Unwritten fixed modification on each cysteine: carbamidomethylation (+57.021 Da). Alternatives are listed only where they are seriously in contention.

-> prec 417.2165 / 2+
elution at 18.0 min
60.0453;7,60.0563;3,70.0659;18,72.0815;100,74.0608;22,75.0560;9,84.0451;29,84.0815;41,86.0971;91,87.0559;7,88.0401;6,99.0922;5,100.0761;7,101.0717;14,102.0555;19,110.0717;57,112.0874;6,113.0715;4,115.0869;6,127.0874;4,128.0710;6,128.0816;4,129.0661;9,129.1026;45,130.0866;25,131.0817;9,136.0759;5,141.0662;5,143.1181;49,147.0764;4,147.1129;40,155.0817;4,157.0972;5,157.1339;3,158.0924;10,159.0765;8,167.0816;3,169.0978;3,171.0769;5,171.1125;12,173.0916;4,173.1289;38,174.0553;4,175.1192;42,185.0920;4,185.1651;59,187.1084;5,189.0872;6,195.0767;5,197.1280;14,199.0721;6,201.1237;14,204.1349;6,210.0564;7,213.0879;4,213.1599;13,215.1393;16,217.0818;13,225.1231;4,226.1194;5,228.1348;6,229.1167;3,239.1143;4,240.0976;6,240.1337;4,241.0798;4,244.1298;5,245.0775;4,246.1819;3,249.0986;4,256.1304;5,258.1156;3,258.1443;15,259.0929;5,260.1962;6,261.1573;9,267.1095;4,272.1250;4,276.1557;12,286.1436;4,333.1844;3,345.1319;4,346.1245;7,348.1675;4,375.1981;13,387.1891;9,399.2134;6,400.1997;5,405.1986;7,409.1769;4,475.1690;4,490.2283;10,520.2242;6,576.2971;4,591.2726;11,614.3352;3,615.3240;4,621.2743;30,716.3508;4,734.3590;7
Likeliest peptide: VLTDEEK
Confidence: secure
Close rivals: -
Mods: none | Chemical formula: C35H60N8O15 | Explained intensity: 48% | Bonds covered: 6 of 6 | Observed mass: 832.418 Da | Order not fixed by the main ion series: none
Peak identities:
72.0815 imm. V
74.0608 imm. T
84.0451 imm. E-H2O
84.0815 imm. K-NH3
86.0971 imm. L/I
88.0401 imm. D
102.0555 imm. E
129.1026 y1-H2O
130.0866 y1-NH3
147.1129 y1
185.1651 a2
213.1599 b2
258.1443 y2-H2O
276.1557 y2
346.1245 internal TDE
387.1891 y3-H2O
405.1986 y3
475.1690 internal TDEE
520.2242 y4
621.2743 y5
716.3508 y6-H2O
734.3590 y6

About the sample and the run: The study covers Caenorhabditis elegans and Homo sapiens. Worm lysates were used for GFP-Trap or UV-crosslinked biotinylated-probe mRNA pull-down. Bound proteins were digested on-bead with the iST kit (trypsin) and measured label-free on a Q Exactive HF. Digestion of the proteins employed trypsin. Fragmentation was carried out by HCD, with Q Exactive HF as the instrument.